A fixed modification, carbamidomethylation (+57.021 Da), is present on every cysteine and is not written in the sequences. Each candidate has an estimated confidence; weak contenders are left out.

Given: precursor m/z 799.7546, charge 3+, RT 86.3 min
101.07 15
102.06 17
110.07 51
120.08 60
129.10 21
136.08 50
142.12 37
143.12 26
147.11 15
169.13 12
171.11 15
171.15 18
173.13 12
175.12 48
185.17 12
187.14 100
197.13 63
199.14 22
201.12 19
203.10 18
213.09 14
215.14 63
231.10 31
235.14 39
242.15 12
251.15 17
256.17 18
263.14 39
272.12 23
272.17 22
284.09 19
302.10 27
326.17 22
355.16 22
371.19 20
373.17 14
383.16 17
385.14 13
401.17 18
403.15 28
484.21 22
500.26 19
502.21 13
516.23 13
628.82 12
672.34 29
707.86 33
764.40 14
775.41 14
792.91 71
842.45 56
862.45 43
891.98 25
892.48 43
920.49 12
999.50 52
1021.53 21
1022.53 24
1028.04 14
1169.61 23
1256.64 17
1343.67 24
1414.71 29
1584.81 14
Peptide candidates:
  ITEGDVVVGIASSGLHSN(-nh3)GFSLVR, 65%
Peak assignments:
  175.12 y1
  775.41 y7
  862.45 y8
  999.50 y9
  500.26 y9++
  1169.61 y11
  1256.64 y12
  628.82 y12++
  1343.67 y13
  672.34 y13++
  1414.71 y14
  707.86 y14++
  764.40 y15++
  1584.81 y16
  792.91 y16++
  842.45 y17++
  891.98 y18++
  215.14 b2
  516.23 b5
  197.13 b2-H2O
  326.17 b3-H2O
  187.14 a2
  143.12 GI-CO internal
  171.11 GI internal
  171.15 VV-CO internal
  173.13 SL-CO internal
  199.14 VV internal
  201.12 SL internal
  203.10 TE-CO internal
  213.09 TE-H2O internal
  231.10 TE internal
  242.15 GIA internal
  251.15 LH internal
  256.17 VVG internal
  272.12 GDV internal
  284.09 EGD-H2O internal
  302.10 EGD internal
  371.19 GDVV internal
  401.17 EGDV internal
  403.15 TEGD internal
  102.06 imm E
  110.07 imm H
  120.08 imm F
  892.48 y18++ M+1

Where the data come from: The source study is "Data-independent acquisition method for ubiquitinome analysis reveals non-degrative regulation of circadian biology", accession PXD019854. Organism: Homo sapiens. The digestion used trypsin. How were the spectra acquired? On Q Exactive, using HCD.